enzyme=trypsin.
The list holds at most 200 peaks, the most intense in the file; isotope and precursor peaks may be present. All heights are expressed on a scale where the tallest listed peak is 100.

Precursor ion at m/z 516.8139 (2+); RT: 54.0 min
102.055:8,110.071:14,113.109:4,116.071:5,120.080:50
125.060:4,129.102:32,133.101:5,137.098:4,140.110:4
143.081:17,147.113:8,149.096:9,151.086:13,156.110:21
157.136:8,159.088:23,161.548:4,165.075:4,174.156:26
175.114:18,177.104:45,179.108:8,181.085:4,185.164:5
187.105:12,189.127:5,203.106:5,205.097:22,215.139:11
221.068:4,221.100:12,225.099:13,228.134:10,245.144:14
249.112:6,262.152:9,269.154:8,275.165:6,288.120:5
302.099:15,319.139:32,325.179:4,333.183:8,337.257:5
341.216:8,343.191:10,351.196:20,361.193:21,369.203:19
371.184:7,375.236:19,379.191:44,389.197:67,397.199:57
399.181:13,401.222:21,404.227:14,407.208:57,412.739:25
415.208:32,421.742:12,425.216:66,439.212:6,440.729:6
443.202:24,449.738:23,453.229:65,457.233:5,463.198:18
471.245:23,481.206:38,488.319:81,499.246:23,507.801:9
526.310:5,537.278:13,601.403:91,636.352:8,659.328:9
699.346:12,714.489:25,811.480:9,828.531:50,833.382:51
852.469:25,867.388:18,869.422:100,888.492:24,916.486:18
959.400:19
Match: GFNLILISR
Confidence: near certain, 99%
Formula: C48H81N13O12
Theoretical neutral mass: 1031.6128 Da
Mass error: +0.5 ppm
Intensity explained: 23%
Order taken from the database: G1-F2, S8-R9
Fragment matches: 120.080 is immonium F; 177.104 is a_2+; 205.097 is b_2+; 262.152 is y_2+; 319.139 is b_3+; 341.216 is int(NLI); 375.236 is y_3+; 488.319 is y_4+; 601.403 is y_5+; 714.489 is y_6+; 828.531 is y_7+